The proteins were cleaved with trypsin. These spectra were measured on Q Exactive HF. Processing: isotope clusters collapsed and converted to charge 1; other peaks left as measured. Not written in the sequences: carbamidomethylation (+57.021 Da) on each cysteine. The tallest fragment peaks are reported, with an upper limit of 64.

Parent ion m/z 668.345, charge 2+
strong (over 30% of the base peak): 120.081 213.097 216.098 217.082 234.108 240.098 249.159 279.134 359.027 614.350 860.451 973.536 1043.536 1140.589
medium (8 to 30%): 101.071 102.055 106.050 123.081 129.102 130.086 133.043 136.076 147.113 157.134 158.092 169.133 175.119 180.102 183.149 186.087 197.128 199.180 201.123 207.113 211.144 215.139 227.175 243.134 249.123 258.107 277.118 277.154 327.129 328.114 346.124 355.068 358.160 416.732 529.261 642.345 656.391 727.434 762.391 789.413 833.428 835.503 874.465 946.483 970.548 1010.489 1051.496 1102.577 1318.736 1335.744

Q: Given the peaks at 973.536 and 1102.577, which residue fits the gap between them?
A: That is a gap of 129.041, so it matches glutamate (E) (residue mass 129.043).

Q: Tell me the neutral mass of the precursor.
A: Multiplying (m/z − 1.00728) by 2 gives a neutral mass of 1334.675 Da.

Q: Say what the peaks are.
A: b8+ at 860.451; y2-H2O+ at 216.098; imm(F) at 120.081; y2+ at 234.108; y2-NH3+ at 217.082; a6+ at 614.350; b9+ at 973.536; a2+ at 129.102; imm(E) at 102.055; imm(Q) at 101.071; b7+ at 789.413; b6+ at 642.345; b5+ at 529.261; y9+ at 1051.496; b10+ at 1102.577; y3-NH3+ at 346.124; internal DEL at 358.160; y1+ at 106.050

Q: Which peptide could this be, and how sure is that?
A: VGKDELFALEQS, very strong, 99%

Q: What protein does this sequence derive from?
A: Fascin (FSCN1, Q16658), residues 248 to 259.